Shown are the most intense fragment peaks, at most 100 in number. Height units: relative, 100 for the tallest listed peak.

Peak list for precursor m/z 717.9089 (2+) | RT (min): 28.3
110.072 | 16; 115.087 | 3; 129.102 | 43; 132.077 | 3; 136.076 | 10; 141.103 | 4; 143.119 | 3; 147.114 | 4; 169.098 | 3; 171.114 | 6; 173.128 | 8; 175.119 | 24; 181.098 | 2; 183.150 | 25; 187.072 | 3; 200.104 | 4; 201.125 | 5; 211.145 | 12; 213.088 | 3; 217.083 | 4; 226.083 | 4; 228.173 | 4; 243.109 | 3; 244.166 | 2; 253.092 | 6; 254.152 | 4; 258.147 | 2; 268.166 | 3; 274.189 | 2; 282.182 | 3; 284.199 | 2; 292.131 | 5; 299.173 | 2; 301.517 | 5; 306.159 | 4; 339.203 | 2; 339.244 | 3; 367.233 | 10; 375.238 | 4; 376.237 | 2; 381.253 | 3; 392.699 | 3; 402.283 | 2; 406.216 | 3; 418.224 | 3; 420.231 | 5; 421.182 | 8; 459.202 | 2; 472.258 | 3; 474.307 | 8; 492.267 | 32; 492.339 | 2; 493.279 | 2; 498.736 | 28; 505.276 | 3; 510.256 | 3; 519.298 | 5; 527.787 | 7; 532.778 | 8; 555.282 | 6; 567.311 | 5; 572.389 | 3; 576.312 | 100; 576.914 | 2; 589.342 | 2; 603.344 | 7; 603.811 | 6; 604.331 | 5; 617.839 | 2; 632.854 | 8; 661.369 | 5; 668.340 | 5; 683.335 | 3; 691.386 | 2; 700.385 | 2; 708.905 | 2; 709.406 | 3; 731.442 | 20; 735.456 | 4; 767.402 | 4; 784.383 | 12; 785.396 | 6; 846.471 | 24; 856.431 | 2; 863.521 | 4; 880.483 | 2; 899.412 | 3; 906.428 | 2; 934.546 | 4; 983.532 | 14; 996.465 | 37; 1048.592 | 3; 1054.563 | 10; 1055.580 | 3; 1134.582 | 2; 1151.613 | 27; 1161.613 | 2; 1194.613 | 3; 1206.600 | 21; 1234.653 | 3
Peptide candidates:
  LGLPAHDKEVTVR: 99%
Chemical formula: C63H107N19O19; Calculated monoisotopic mass: 1433.7991 Da; Precursor mass error: +2.9 ppm; Explained intensity: 56%; Observed mass: 1433.803 Da
Matched peaks: {"y1": 175.119, "y2": 274.189, "y3": 375.238, "y4": 474.307, "y5": 603.344, "y6": 731.442, "y7": 846.471, "y8": 983.532, "y8^2+": 492.267, "y9": 1054.563, "y9^2+": 527.787, "y10": 1151.613, "y10^2+": 576.312, "y11^2+": 632.854, "y12^2+": 661.369, "b2": 171.114, "b3": 284.199, "b4": 381.253, "b6": 589.342, "b11": 1161.613, "y10-17": 1134.582, "y10-18^2+": 567.311, "b9-18^2+": 472.258, "a2": 143.119, "precursor-18^2+": 708.905, "precursor-17^2+": 709.406, "PA-28 internal": 141.103, "PA internal": 169.098, "VT-28 internal": 173.128, "LP-28 internal": 183.150, "VT internal": 201.125, "LP internal": 211.145, "HD internal": 253.092, "KE internal": 258.147, "GLP internal": 268.166, "LPA internal": 282.182, "PAH internal": 306.159, "GLPA internal": 339.203, "PAHD internal": 421.182, "imm(H)": 110.072}

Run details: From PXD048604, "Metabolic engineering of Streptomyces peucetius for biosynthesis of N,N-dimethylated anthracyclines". The sample analysed here came from Streptomyces peucetius subsp. caesius. The enzyme used for digestion was trypsin. Acquisition: HCD on Q Exactive HF.